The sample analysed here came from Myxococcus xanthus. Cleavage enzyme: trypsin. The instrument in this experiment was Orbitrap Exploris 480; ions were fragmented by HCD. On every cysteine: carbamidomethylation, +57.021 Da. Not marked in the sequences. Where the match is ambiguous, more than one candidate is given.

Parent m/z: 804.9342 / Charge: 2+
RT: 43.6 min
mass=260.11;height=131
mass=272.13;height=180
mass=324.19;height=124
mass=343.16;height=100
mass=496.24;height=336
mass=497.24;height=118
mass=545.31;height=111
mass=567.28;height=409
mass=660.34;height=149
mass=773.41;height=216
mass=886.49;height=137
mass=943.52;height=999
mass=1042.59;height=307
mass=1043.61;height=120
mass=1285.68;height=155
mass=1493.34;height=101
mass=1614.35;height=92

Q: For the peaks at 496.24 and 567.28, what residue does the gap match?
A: Subtraction gives 71.04, which matches the residue mass of alanine (A) (71.04).

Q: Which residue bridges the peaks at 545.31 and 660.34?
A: Difference 115.03, in line with aspartate (D) (residue mass 115.03).

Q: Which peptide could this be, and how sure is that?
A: [Gln->pyro-Glu]-QLVGDAVGLLDALGER
Confidence: 0.99

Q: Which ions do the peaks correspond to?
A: 272.13: internal VGD, 324.19: b3, 343.16: internal VGDA, 496.24: b5, 545.31: y5, 567.28: b6, 660.34: y6, 773.41: y7, 886.49: y8, 943.52: y9, 1042.59: y10, 1285.68: y13

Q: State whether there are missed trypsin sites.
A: Missed cleavages: none.

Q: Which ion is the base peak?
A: m/z 943.52 is due to y9, that is, the last 9 residues (GLLDALGER), charge 1+.

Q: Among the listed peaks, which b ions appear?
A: b3, b5 and b6.